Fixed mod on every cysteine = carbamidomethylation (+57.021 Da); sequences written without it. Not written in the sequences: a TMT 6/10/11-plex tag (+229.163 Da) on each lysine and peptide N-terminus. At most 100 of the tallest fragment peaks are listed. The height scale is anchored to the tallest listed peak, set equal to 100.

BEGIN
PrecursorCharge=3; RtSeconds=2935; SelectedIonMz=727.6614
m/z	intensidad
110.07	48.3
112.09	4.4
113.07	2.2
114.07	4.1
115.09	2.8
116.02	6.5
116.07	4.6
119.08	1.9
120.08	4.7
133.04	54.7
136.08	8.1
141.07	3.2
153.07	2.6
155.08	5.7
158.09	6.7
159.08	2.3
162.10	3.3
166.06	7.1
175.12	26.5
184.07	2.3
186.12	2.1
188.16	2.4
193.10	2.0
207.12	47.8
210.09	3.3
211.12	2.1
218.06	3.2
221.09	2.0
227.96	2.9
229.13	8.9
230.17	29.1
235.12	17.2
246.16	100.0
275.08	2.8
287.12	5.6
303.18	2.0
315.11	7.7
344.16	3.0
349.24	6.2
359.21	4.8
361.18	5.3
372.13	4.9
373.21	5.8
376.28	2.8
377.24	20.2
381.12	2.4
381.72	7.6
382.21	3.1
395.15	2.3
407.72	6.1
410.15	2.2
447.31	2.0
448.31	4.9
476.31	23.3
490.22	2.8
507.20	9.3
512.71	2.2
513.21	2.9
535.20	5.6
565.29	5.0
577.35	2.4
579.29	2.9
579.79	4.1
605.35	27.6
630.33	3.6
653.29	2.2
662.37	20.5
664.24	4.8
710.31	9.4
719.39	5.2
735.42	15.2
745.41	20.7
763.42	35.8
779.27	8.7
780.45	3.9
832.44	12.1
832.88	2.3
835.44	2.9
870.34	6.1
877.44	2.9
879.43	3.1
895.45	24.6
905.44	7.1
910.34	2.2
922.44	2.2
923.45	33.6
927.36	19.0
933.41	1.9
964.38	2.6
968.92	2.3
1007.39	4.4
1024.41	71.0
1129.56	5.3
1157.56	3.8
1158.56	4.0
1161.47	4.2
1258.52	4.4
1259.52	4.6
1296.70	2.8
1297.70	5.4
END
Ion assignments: y1 175.12, y2 246.16, y3 361.18, y4 490.22, y5 653.29, y6 710.31, y7 870.34, y8 927.36, y9 1024.41, y9^2+ 512.71, y10 1161.47, y11 1258.52, b1 377.24, b2 476.31, b3 605.35, b4 662.37, b5 763.42, b6 923.45, b8 1157.56, b8^2+ 579.29, y1-NH3 158.09, y2-NH3 229.13, y3-NH3 344.16, y8-NH3 910.34, y9-NH3 1007.39, b5-H2O 745.41, b6-H2O 905.44, a1 349.24, a2 448.31, a3 577.35, a5 735.42, a6 895.45, a8 1129.56, int GT-H2O 141.07, int PG 155.08, int GT 159.08, int GY-CO 193.10, int PH-CO 207.12, int GC 218.06, int GY 221.09, int PH 235.12, int GCG 275.08, int PGC 315.11, int PGCG 372.13, int CGY 381.12, int CPH 395.15, int PGCGY 535.20, int PGCGYE 664.24, immonium H 110.07, immonium R-NH3 112.09, immonium F 120.08, immonium C(cam) 133.04, immonium Y 136.08, whole tag 230.17, b8^2+ isotope 579.79, b8 isotope 1158.56, y11 isotope 1259.52
Possible sequences: {"FVEGTCPHPGCGYEDAR": 0.99}
PTMs: only the fixed ones
Calculated monoisotopic mass: 2179.9618 Da
Error: +0.3 ppm
Matched intensity: 83%
Backbone bonds with an ion: 16 of 16
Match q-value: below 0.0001
Protein: Methionine--tRNA ligase, cytoplasmic (MetRS, A1ZBE9)
Position in protein: 390-406
Species: Drosophila melanogaster
Residues whose order the peaks leave open: none

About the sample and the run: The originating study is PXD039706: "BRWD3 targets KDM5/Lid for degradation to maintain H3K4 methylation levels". The sample was taken from Drosophila melanogaster. Sample conditions: material: embryos; time: 18-24 h after egg laying; extract: anti-HA immunoprecipitation; mixed conditions: BRWD3-HA IP and Oregon-R control IP, 3 replicates each. Peptides were generated by digestion with trypsin. The fragmentation method was HCD, and the measurements were made on Orbitrap Fusion.